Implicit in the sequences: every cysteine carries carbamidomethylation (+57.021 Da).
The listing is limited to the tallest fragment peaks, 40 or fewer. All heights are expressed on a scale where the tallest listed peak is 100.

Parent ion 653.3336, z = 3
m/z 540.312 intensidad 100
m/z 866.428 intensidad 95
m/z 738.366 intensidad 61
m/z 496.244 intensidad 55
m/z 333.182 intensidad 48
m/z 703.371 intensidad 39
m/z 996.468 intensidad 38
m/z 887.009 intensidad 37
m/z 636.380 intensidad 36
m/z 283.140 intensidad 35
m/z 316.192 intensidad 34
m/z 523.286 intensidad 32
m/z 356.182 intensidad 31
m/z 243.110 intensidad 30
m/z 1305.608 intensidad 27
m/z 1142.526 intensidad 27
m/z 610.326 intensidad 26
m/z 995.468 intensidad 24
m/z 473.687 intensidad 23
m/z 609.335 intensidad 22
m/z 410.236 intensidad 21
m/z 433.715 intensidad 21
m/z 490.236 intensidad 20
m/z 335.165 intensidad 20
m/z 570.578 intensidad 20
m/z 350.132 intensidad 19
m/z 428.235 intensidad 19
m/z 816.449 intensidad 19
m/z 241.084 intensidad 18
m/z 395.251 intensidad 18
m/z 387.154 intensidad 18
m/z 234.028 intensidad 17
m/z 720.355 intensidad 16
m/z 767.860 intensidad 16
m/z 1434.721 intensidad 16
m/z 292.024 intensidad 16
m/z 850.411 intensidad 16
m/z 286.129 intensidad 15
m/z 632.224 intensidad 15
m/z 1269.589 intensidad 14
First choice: LANQLLYFEQEIYGEK
Assignment confidence: high
Runners-up: n/a
Mods: none; Formula: C91H136N20O28; Precursor error: -2.2 ppm; Share of listed intensity explained: 55%; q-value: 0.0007; Precursor neutral mass: 1956.979 Da; Order not fixed by the main ion series: L1-L5, G14-K16
Fragment assignments: 333.182 (y3) | 496.244 (y4) | 609.335 (y5) | 738.366 (y6) | 866.428 (y7) | 433.715 (y7^2) | 995.468 (y8) | 1142.526 (y9) | 1305.608 (y10) | 540.312 (b5) | 816.449 (b7) | 720.355 (y6-H2O) | 523.286 (b5-NH3) | 636.380 (b6-NH3) | 243.110 (NQ internal) | 350.132 (YGE internal) | 387.154 (EQE internal)

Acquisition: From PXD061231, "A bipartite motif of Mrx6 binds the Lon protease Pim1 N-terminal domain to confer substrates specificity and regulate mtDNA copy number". Derived from Saccharomyces cerevisiae. Experimental condition: material: mitochondria. The proteins underwent trypsin digestion. Instrument of acquisition: impact II. Note that fragments of known charge are reported as if singly charged.